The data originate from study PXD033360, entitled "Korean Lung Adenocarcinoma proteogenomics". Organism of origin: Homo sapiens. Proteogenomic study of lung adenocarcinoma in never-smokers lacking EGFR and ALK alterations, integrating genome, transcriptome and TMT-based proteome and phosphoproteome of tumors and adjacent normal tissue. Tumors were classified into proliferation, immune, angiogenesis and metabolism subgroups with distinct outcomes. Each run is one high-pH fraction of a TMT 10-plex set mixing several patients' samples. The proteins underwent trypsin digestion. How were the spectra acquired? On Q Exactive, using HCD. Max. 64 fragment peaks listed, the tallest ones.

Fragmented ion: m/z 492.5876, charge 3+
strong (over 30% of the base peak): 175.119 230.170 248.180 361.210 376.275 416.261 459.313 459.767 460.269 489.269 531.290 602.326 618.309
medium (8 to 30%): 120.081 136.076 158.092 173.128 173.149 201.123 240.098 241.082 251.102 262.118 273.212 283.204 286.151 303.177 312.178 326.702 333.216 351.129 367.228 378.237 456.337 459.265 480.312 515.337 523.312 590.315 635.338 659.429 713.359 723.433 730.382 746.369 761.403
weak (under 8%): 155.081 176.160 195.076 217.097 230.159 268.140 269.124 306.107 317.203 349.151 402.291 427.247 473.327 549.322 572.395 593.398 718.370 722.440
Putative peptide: [+229.1629]-MQEQQADLQR (confidence 99%)
Modified residues: a TMT 6/10/11-plex tag on the N-terminus; Chemical formula: C57[13C]4H103N18[15N]O21S; Matched intensity: 46%; Cleavages seen: 9 of 9; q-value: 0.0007; From protein: Dynactin subunit 1 (DCTN1, Q14203); Location: 265-274; Species: Homo sapiens; Residues the ladder does not order: none
Ion assignments:
ion	m/z
y1	175.119
y2	303.177
y3	416.261
y4	531.290
y5	602.326
y6	730.382
b1	361.210
b2	489.269
b3	618.309
b4	746.369
y1-NH3	158.092
y2-NH3	286.151
y6-NH3	713.359
a1	333.216
a3	590.315
a4	718.370
intact tag	230.170